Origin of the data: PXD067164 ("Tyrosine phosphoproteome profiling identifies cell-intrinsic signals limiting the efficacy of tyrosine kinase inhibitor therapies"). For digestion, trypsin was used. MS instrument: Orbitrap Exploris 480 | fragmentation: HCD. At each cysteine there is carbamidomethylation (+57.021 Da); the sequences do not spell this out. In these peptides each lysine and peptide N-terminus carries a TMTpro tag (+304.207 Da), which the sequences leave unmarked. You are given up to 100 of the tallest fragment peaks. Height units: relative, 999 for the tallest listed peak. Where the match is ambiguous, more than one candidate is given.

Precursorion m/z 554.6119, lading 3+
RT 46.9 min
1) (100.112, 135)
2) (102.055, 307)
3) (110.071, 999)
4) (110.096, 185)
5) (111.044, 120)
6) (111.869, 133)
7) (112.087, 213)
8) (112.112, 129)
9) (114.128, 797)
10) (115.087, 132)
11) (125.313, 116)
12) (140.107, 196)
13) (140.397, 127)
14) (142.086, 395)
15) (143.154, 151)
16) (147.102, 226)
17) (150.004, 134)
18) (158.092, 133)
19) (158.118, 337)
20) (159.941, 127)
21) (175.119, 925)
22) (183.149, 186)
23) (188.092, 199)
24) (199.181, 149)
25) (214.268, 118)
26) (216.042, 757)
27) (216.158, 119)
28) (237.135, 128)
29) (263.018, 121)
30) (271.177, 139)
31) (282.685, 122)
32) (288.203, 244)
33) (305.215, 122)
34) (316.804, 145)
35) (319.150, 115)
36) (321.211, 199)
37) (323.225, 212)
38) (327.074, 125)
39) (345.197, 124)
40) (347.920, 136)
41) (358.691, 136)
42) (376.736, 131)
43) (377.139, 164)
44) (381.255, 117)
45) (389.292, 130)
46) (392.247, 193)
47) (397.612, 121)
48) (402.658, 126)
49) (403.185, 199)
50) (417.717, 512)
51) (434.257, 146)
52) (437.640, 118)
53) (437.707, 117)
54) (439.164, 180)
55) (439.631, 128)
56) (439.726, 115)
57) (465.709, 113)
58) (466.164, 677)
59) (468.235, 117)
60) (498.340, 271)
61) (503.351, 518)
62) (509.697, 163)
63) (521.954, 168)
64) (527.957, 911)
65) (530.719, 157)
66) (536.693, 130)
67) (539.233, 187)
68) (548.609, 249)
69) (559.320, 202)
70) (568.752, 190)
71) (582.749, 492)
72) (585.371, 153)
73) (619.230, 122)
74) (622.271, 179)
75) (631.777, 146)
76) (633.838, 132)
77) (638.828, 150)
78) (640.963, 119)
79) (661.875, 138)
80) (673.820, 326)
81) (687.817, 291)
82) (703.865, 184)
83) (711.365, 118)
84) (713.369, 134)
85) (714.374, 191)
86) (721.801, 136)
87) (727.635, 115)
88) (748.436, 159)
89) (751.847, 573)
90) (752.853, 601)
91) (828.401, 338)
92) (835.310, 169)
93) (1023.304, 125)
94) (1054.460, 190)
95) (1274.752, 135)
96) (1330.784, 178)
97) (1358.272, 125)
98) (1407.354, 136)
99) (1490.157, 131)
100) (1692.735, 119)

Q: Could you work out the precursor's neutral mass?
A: Take the m/z, subtract 1.00728, multiply what remains by 3, and you get 1660.814 Da.

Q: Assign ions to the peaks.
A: {"y1 +R": 175.119, "y2 +I": 288.203, "y4 +PL": 498.340, "y5 +S": 585.371, "y6 +Y[Phospho]": 828.401, "b1 +E": 434.257, "b4++ +RED": 417.717, "b5++ +Y[Phospho]": 539.233, "b6++ +S": 582.749, "b8++ +PL": 687.817, "y1-NH3": 158.092, "y2-NH3": 271.177, "y8-H2O": 1054.460, "b5-NH3++": 530.719, "b7-H2O++": 622.271, "p-H3PO4+++": 521.954, "p-H2O+++": 548.609, "imm(E)": 102.055, "imm(R-NH3)": 112.087, "imm(Y(ph))": 216.042, "tag ion": 305.215}

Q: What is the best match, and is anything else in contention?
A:
- EREDY[Phospho]SPLIR: 99%